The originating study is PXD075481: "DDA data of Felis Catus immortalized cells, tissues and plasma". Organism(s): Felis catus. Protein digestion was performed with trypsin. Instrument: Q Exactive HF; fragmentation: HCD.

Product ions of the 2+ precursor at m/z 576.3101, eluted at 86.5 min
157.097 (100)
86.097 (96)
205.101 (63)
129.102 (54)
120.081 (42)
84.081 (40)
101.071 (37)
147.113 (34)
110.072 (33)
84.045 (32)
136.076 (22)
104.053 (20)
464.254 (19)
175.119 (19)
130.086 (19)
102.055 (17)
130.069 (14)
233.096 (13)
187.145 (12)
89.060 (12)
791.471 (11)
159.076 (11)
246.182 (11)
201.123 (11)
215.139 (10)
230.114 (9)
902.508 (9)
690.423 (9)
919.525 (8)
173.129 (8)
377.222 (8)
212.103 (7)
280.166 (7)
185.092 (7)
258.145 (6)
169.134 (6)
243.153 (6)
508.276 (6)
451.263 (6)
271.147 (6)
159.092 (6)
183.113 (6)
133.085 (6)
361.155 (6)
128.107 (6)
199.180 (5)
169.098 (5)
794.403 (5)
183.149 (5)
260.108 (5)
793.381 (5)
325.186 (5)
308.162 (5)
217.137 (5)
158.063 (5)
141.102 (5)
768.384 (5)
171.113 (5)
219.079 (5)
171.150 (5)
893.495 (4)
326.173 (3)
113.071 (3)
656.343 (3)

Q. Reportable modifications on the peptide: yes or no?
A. No, none.

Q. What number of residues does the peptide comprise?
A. Residue count: 10.

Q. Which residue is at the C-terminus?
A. Lysine (K)

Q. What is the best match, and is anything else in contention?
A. TMQTLLSMVK
Estimated probability: 99%
Next best: none in contention

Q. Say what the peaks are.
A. 84.045: Imm-Q-NH3; 84.081: Imm-K-NH3; 86.097: Imm-L/I; 101.071: Imm-Q; 104.053: Imm-M; 129.102: y1-H2O; 130.086: y1-NH3; 147.113: y1; 205.101: a2; 233.096: b2; 246.182: y2; 280.166: y5-H2O²⁺; 361.155: b3; 377.222: y3; 451.263: y8-H2O²⁺; 464.254: y4; 690.423: y6; 791.471: y7; 902.508: y8-NH3; 919.525: y8

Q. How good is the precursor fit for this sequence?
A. From the calculated m/z, 576.3118, an error of -2.9 ppm follows.